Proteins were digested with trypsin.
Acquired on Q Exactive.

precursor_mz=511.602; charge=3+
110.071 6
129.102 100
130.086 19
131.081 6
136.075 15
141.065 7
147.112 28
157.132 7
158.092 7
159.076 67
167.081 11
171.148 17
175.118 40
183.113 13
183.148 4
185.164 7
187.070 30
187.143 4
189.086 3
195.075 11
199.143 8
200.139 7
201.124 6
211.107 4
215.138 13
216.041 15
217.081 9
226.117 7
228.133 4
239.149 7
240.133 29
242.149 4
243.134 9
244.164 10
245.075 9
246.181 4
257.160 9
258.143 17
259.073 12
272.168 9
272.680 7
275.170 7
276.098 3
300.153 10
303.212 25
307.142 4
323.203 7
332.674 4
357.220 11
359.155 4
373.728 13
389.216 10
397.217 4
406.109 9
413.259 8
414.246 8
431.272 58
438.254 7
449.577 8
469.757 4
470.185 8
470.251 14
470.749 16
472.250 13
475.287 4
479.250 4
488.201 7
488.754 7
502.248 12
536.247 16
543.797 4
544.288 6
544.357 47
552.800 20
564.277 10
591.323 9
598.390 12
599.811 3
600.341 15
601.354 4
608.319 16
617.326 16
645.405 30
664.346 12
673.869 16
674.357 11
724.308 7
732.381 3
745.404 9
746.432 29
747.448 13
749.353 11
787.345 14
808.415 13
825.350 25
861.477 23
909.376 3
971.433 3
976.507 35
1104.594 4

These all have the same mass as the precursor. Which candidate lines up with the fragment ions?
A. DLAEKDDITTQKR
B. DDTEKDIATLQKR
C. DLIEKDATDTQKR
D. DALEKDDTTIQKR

D

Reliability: very high
Matched peaks: 158.092 -> y1-NH3+, 159.076 -> a2+, 175.118 -> y1+, 187.070 -> b2+, 272.680 -> y4++, 300.153 -> b3+, 303.212 -> y2+, 323.203 -> y5++, 359.155 -> KDD internal, 373.728 -> y6++, 413.259 -> y3-H2O+, 414.246 -> y3-NH3+, 431.272 -> y3+, 449.577 -> y11+++, 488.201 -> EKDD internal, 488.754 -> y8++, 543.797 -> y9-H2O++, 544.288 -> y9-NH3++, 544.357 -> y4+, 552.800 -> y9++, 608.319 -> y10-H2O++, 617.326 -> y10++, 645.405 -> y5+, 673.869 -> y11++, 787.345 -> b7+, 861.477 -> y7+, 971.433 -> b9-H2O+, 976.507 -> y8+, 1104.594 -> y9+